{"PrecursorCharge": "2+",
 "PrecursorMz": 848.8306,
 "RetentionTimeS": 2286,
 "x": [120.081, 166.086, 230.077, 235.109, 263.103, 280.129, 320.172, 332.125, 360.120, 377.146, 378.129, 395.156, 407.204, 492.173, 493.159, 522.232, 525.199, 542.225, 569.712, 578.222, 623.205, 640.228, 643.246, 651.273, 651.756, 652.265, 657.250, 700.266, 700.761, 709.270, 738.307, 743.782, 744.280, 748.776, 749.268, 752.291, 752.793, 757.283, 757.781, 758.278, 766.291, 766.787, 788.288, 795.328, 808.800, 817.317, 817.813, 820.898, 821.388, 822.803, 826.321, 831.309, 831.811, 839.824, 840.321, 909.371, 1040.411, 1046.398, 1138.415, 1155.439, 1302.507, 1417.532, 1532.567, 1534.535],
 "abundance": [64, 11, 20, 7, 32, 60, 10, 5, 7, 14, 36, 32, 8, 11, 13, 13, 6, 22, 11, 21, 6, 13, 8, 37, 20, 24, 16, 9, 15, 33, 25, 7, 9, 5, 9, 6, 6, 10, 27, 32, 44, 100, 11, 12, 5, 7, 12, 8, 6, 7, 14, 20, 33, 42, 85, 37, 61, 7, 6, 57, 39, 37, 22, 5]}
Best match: RYSDESGNMDFDNF, probability 0.99
Molecular formula: C71H97N19O28S
Error: -0.3 ppm
Share of listed intensity explained: 75%
Measured neutral mass: 1695.647 Da
Order not fixed by the main ion series: R1-Y2
Peak identities: y1 166.086; y2 280.129; y3 395.156; y4 542.225; y5 657.250; y6 788.288; y9 1046.398; b2 320.172; b3 407.204; b4 522.232; b5 651.273; b6 738.307; b7 795.328; b8 909.371; b9 1040.411; b10 1155.439; b10(2+) 578.222; b11 1302.507; b11(2+) 651.756; b12 1417.532; b12(2+) 709.270; b13(2+) 766.291; y2-17 263.103; y3-18 377.146; y3-17 378.129; y4-17 525.199; y5-17 640.228; b10-17 1138.415; b10-17(2+) 569.712; b11-17(2+) 643.246; b12-18(2+) 700.266; b12-17(2+) 700.761; b13-18(2+) 757.283; b13-17(2+) 757.781; parent-18(2+) 839.824; parent-17(2+) 840.321; internal DN 230.077; internal DFDN 492.173; imm. F 120.081; b13-17(2+) iso1 758.278

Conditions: Conditions of this sample: run type: standard. Fragmentation = HCD. The peptides are synthetic standards.